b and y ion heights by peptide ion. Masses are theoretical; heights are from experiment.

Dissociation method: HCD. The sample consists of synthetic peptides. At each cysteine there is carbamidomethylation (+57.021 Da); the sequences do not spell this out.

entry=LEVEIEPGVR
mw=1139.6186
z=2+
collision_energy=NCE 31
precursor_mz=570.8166
      m/z intensité attribution
  175.119        80        y1
  243.134       999        b2
  331.209        20        y3
  335.698        20      y6^2
  342.202       190        b3
  428.262       599        y4
  449.753        70      y8^2
  471.245       150        b4
  557.304       370        y5
  584.329        20        b5
  670.388       579        y6
  713.372        10        b6
  799.431       639        y7
  898.499       779        y8
 1027.542        90        y9

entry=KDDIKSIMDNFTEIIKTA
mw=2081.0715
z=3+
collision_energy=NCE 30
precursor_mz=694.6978
      m/z intensité attribution
  191.103       723        y2
  244.129       128        b2
  319.198       999        y3
  344.187       276      b6^2
  359.156       170        b3
  388.232        64      y7^2
  400.729        85      b7^2
  432.282       340        y4
  461.766        64      y8^2
  466.250        64      b8^2
  472.240       340        b4
  523.763       361      b9^2
  545.366       276        y5
  576.301        21     y10^2
  580.784       170     b10^2
  600.335       191        b5
  654.319       276     b11^2
  674.408       383        y6
  704.842       170     b12^2
  769.364       829     b13^2
  775.456       617        y7
  800.451       149        b7
  805.927        64     y14^2
  825.906       659     b14^2
  862.469        85     y15^2
  882.448       361     b15^2
  919.982        64     y16^2
  922.524       149        y8
  931.492       106        b8
  946.495       149     b16^2
  977.496       170     y17^2
  997.019        21     b17^2
 1036.567       106        y9
 1046.519       106        b9
 1151.594       106       y10
 1160.562        85       b10
 1282.635        43       y11
 1307.630        21       b11

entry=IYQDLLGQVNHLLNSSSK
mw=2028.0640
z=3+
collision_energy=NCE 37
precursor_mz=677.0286
      m/z intensité attribution
  147.113       523        y1
  234.145       856        y2
  277.155       523        b2
  321.177       476        y3
  405.213       143        b3
  408.209       619        y4
  443.243       190      y8^2
  500.265       190      y9^2
  520.240       333        b4
  522.252       856        y5
  549.799       143     y10^2
  633.324       143        b5
  635.336       999        y6
  642.339       904     y12^2
  698.881       523     y13^2
  746.408       143        b6
  748.420       856        y7
  755.423       143     y14^2
  812.936       285     y15^2
  885.479       666        y8
  999.522       856        y9
 1098.590       714       y10
 1226.649       143       y11
 1283.670       999       y12
 1396.754       238       y13

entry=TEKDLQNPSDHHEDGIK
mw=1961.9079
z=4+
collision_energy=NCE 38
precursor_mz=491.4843
      m/z intensité attribution
  147.113       999        y1
  231.098       240        b2
  260.197        40        y2
  317.218       450        y3
  349.677       270      y6^2
  359.193        90        b3
  378.844       140     y10^3
  418.206       440      y7^2
  432.245       200        y4
  474.219       519        b4
  475.720        50      y8^2
  561.288       270        y5
  567.762       589     y10^2
  578.280        30     y15^3
  587.304       280        b5
  624.784        50     y11^2
  698.347       569        y6
  715.362       190        b6
  829.405        40        b7
  835.406       250        y7
  950.433       120        y8
 1037.465       200        y9
 1134.517        90       y10

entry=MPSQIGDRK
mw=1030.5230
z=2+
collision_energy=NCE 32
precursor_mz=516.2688
      m/z intensité attribution
  229.101        60        b2
  303.214       100        y2
  316.133        60        b3
  358.706        20      y6^2
  402.222       140      y7^2
  418.241        20        y3
  443.216        30      b8^2
  444.191        60        b4
  450.749       999      y8^2
  475.262       270        y4
  557.275        20        b5
  588.346       210        y5
  716.405       130        y6
  729.324        20        b7
  803.437       390        y7
  900.490       300        y8

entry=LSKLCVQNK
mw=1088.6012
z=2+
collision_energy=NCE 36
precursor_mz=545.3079
      m/z intensité attribution
  147.113       190        y1
  201.123       120        b2
  261.156       390        y2
  329.218       120        b3
  389.214       180        y3
  442.302       200        b4
  445.250       430      y7^2
  488.283       220        y4
  488.766       430      y8^2
  602.333        60        b5
  648.313       779        y5
  701.401        70        b6
  761.397       999        y6
  829.460        20        b7
  889.492       260        y7
  976.524       270        y8

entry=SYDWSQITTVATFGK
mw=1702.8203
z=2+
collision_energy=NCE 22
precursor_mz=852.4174
      m/z intensité attribution
  147.113       111        y1
  204.134       222        y2
  251.103       111        b2
  351.203       222        y3
  366.130       444        b3
  452.250       222        y4
  523.287       444        y5
  552.209       222        b4
  639.241       111        b5
  669.856       111     y12^2
  723.404       222        y7
  727.370       111     y13^2
  767.299       111        b6
  824.451       999        y8
  880.384       222        b7
  937.535       555        y9
 1065.594       333       y10
 1152.626       777       y11
 1338.705       222       y12
 1453.732       222       y13

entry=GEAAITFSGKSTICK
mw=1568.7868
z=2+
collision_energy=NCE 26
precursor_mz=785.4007
      m/z intensité attribution
  147.113        80        y1
  187.071        90        b2
  258.108       300        b3
  307.143       330        y2
  329.146       589        b4
  420.228        50        y3
  442.230       260        b5
  514.266        30      y9^2
  521.275        50        y4
  525.267        50     b11^2
  543.277       120        b6
  564.790       180     y10^2
  608.307       130        y5
  621.332       250     y11^2
  656.850       220     y12^2
  690.346        50        b7
  692.369       350     y13^2
  736.402        50        y6
  756.890        20     y14^2
  777.378        70        b8
  793.424       250        y7
  834.399        10        b9
  880.456       400        y8
  962.494        30       b10
 1027.524       400        y9
 1049.526        30       b11
 1128.572       999       y10
 1150.574        40       b12
 1241.656       220       y11
 1263.658       140       b13
 1312.693        50       y12
 1423.689        70       b14

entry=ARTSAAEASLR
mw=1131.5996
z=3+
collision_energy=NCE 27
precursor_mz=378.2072
      m/z intensité attribution
  175.119       240        y1
  188.121        30      y3^2
  223.640        40      y4^2
  244.135        30      b5^2
  279.653        40      b6^2
  288.203       140        y2
  344.175        20      b7^2
  375.235       619        y3
  416.225       110        b4
  446.272       999        y4
  487.262       879        b5
  558.299       789        b6
  575.315       490        y5
  646.352        70        y6
  687.342       320        b7

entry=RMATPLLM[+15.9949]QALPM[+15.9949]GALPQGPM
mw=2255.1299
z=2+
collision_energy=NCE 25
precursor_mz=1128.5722
      m/z intensité attribution
  247.111        60        y2
  304.133        50        y3
  359.186        20        b3
  432.191        10        y4
  460.234        80        b4
  529.244       999        y5
  642.328       100        y6
  670.370        30        b6
  783.455        40        b7
  807.912        60     b15^2
  864.454        80     b16^2
  912.980        20     b17^2
  930.490        40        b8
  977.010        50     b18^2
 1005.520        80     b19^2
 1014.475       350       y10
 1058.549        30        b9
 1127.559        30       y11
 1129.586        50       b10
 1242.670       400       b11
 1486.758        10       b13
 1614.816        50       b15
 1727.901       330       b16

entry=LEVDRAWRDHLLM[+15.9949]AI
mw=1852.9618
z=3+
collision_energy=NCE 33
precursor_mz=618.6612
      m/z intensité attribution
  132.102       390        y1
  203.139       190        y2
  243.134       100        b2
  350.174        70        y3
  513.778        30      b8^2
  571.291       290      b9^2
  639.821       979     b10^2
  696.363       999     b11^2
  752.905       759     b12^2
  806.425        80     y13^2
  826.422       450     b13^2
  861.941       190     b14^2
  870.946       110     y14^2

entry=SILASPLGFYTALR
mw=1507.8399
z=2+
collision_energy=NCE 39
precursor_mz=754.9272
      m/z intensité attribution
  175.119       310        y1
  201.123       869        b2
  288.203        40        y2
  314.207       420        b3
  359.240        60        y3
  385.245        60        b4
  460.288        90        y4
  472.277        20        b5
  519.293        40      y9^2
  623.351       160        y5
  770.420       120        y6
  827.441       519        y7
  940.525       210        y8
 1037.578       999        y9
 1124.610       480       y10
 1195.647       380       y11
 1308.731       130       y12

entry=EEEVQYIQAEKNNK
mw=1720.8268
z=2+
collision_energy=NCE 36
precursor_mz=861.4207
      m/z intensité attribution
  147.113       170        y1
  259.092       749        b2
  261.156       180        y2
  375.199       380        y3
  388.135       999        b3
  487.203       230        b4
  503.294       519        y4
  632.336       230        y5
  703.373       480        y6
  778.325        70        b6
  831.432       390        y7
  944.516       679        y8
 1107.579       490        y9
 1235.638       150       y10
 1334.706        60       y11

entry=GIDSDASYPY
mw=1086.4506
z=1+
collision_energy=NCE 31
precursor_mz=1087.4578
      m/z intensité attribution
  171.113        60        b2
  182.081        20        y1
  279.134       999        y2
  286.140       130        b3
  373.172        90        b4
  442.197       290        y3
  488.199       100        b5
  559.236        80        b6
  600.266        40        y5
  646.268        80        b7
  809.331        30        b8